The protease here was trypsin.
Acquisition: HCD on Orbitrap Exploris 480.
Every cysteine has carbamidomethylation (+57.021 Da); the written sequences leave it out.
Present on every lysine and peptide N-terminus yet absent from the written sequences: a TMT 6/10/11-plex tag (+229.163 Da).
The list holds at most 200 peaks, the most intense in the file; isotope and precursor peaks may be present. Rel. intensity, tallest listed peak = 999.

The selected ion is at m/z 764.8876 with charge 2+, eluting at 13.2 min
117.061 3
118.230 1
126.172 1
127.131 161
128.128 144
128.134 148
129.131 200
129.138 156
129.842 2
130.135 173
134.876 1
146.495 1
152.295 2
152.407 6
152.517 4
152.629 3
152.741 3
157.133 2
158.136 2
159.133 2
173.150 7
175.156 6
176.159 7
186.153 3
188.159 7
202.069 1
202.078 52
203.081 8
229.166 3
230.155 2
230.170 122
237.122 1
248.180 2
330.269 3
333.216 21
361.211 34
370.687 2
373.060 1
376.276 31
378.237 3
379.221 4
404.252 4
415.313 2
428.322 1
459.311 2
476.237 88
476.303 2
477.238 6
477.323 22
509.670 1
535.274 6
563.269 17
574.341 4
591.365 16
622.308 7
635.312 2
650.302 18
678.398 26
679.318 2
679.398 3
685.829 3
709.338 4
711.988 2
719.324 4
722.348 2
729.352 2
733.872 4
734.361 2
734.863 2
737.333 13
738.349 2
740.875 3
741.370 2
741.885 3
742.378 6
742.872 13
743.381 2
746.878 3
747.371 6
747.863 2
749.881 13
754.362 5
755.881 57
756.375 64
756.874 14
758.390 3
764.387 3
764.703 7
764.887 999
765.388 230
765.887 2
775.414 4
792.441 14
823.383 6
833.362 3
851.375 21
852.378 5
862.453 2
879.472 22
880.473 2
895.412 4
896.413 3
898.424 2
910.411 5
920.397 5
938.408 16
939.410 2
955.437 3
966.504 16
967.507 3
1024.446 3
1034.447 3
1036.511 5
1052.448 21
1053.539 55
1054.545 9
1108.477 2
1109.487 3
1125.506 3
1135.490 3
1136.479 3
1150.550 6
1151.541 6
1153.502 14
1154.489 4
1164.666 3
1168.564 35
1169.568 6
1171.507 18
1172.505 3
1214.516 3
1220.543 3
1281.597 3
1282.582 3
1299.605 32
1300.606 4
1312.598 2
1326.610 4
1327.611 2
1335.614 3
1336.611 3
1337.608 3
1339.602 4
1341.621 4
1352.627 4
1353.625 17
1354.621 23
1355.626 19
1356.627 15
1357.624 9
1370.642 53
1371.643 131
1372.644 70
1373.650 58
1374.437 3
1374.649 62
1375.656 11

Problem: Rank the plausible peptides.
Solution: MDSSSNSNTK [99%]

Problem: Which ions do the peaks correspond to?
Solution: precursor++ 764.887; precursor++ isotope 765.388; tag reporter 129.131; tag reporter 130.135; tag reporter 127.131; tag reporter 129.138; tag reporter 128.134; tag reporter 128.128; tag ion 230.170; b2 476.237; precursor-NH3++ 756.375; precursor-H2O++ 755.881; y8 1053.539; y9 1168.564; b1 361.211; y1 376.276; y4 678.398; y2 477.323; y6 879.472; b8 1052.448; b6 851.375; a1 333.216; b4 650.302; b3 563.269; y7 966.504; b7 938.408; y3 591.365; precursor-NH3++ isotope 756.874; b9 1153.502; y5 792.441; b5 737.333; y8 isotope 1054.545; a4 622.308; y9-H2O 1150.550; a3 535.274; y9 isotope 1169.568; b2 isotope 477.238; a6 823.383; b6 isotope 852.378; y8-NH3 1036.511; b7-H2O 920.397; a7 910.411; y5-NH3 775.414; y3-NH3 574.341; a5 709.338; b5-H2O 719.324; b9-H2O 1135.490; a9 1125.506; b9-NH3 1136.479; b6-H2O 833.362; b8-H2O 1034.447; y4 isotope 679.398; y7 isotope 967.507; y6-NH3 862.453; precursor++ 2nd isotope 765.887; y6 isotope 880.473; b7 isotope 939.410; y2-H2O 459.311

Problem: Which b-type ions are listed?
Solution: b1, b2, b3, b4, b5, b6, b7, b8 and b9.

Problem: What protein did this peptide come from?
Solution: LUD domain-containing protein (EG352_16255, A0AAD1DWH1, Chryseobacterium indologenes), residues 178 to 187 (other genes whose proteins hold it: 1).

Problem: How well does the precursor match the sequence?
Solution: The m/z should be 764.8875 in theory, so the error is +0.1 ppm.